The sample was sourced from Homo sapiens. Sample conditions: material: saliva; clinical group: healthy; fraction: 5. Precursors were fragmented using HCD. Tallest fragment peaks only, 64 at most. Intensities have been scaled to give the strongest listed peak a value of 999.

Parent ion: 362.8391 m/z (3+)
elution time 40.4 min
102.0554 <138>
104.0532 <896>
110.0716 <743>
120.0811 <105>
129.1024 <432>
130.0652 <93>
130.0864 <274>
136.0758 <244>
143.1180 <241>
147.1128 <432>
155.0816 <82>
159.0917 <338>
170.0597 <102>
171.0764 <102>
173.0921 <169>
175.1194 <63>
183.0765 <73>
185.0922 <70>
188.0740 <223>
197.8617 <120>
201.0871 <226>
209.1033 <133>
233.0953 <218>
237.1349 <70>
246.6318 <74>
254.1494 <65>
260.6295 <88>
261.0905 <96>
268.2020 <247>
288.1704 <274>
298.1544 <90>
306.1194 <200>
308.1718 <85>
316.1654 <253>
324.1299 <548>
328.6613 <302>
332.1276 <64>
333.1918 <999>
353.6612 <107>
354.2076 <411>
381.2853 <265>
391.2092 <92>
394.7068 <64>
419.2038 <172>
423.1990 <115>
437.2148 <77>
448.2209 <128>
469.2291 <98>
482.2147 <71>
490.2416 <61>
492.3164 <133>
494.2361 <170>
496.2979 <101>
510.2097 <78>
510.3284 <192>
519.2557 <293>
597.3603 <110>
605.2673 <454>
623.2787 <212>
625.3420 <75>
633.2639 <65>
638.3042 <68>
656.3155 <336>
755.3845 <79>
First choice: MEAVHADWK - 0.99
Modified residues: none
Chemical formula: C48H71N13O14S
Precursor mass error: -0.9 ppm
Bonds covered: 7 of 8
Source protein: Periplakin (PPL, O60437)
Position in protein: 295-303
Measured neutral mass: 1085.495 Da
Stretches of unproven order: M1-E2
Peak assignments:
102.0554 <138> E immonium
104.0532 <896> M immonium
110.0716 <743> H immonium
120.0811 <105> ?
129.1024 <432> y1-H2O
130.0652 <93> ?
130.0864 <274> y1-NH3
136.0758 <244> ?
143.1180 <241> ?
147.1128 <432> y1
155.0816 <82> ?
159.0917 <338> W immonium
170.0597 <102> ?
171.0764 <102> ?
173.0921 <169> int EA-CO
175.1194 <63> ?
183.0765 <73> int EA-H2O
185.0922 <70> ?
188.0740 <223> ?
197.8617 <120> ?
201.0871 <226> int EA
209.1033 <133> int HA
233.0953 <218> a2
237.1349 <70> int VH
246.6318 <74> ?
254.1494 <65> ?
260.6295 <88> ?
261.0905 <96> b2
268.2020 <247> ?
288.1704 <274> ?
298.1544 <90> ?
306.1194 <200> ?
308.1718 <85> int AVH
316.1654 <253> y2-NH3
324.1299 <548> int HAD
328.6613 <302> y5++
332.1276 <64> b3
333.1918 <999> y2
353.6612 <107> ?
354.2076 <411> ?
381.2853 <265> ?
391.2092 <92> ?
394.7068 <64> ?
419.2038 <172> ?
423.1990 <115> int VHAD
437.2148 <77> int EAVH
448.2209 <128> y3
469.2291 <98> y8-H2O++
482.2147 <71> ?
490.2416 <61> ?
492.3164 <133> ?
494.2361 <170> ?
496.2979 <101> ?
510.2097 <78> int HADW
510.3284 <192> ?
519.2557 <293> y4
597.3603 <110> ?
605.2673 <454> ?
623.2787 <212> ?
625.3420 <75> ?
633.2639 <65> ?
638.3042 <68> y5-H2O
656.3155 <336> y5
755.3845 <79> y6